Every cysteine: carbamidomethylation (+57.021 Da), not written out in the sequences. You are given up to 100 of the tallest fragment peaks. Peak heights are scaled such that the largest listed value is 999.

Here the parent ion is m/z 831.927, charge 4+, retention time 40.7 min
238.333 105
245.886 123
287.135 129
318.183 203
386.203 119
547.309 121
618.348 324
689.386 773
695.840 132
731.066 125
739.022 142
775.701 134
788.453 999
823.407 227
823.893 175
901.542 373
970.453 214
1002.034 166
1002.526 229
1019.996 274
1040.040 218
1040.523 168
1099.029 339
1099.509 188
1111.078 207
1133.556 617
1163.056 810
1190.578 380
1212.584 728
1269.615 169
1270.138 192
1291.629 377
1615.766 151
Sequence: SAQVFEADGLSPAGHYHSLSAAQVIVAASIAEK
Assignment confidence: highly likely
PTMs: none; Backbone bonds with an ion: 9 of 32; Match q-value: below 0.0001; Source protein: Endolytic murein transglycosylase (mltG, A0A0D8FXI7); Species: Ferrimicrobium acidiphilum; Neutral mass: 3323.679 Da
Ions assigned: 788.453 [y8]; 1163.056 [b23^2]; 689.386 [y7]; 1212.584 [b24^2]; 901.542 [y9]; 1099.029 [b22^2]; 618.348 [y6]; 775.701 [b23^3]; 287.135 [b3]; 547.309 [y5]; 386.203 [b4]

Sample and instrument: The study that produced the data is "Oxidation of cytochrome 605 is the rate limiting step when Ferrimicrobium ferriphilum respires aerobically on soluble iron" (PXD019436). Material from Ferrimicrobium acidiphilum DSM 19497 was analysed. Sample details: strain: DSM 19497; material: cells. Peptides were produced with trypsin as the protease. Instrument: Orbitrap Fusion (fragmentation by HCD).